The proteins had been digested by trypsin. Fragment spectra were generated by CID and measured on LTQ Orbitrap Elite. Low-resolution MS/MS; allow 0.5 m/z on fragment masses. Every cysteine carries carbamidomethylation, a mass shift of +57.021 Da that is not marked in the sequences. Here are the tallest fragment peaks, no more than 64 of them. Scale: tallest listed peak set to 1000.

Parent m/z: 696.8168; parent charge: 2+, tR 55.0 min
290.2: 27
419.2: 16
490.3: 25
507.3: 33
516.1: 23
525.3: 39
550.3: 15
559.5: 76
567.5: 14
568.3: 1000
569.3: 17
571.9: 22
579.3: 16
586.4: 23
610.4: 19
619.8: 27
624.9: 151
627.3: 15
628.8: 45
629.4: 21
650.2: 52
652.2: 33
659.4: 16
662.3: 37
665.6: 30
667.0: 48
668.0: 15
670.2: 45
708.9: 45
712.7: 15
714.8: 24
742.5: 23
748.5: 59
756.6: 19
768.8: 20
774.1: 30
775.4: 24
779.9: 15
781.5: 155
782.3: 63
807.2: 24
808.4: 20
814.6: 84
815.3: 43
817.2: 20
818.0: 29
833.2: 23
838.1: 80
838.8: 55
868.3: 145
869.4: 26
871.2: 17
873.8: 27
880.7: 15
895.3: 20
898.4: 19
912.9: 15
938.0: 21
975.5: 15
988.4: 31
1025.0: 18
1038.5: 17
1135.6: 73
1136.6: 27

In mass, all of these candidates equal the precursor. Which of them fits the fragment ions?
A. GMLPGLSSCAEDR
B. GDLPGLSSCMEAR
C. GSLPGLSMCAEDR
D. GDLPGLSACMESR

Select C (GSLPGLSMCAEDR). Matches (b and y ions) = 6 for A, 2 for B, 12 for C and 3 for D.

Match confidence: very strong, 99%
Explained peaks: y2 (290.2); y3 (419.2); y4 (490.3); y5 (650.2); y6 (781.5); y7 (868.3); y10 (1135.6); y10^2 (568.3); y11^2 (624.9); b6 (525.3); b6-18 (507.3); y6 iso1 (782.3); y7 iso1 (869.4); y10 iso1 (1136.6)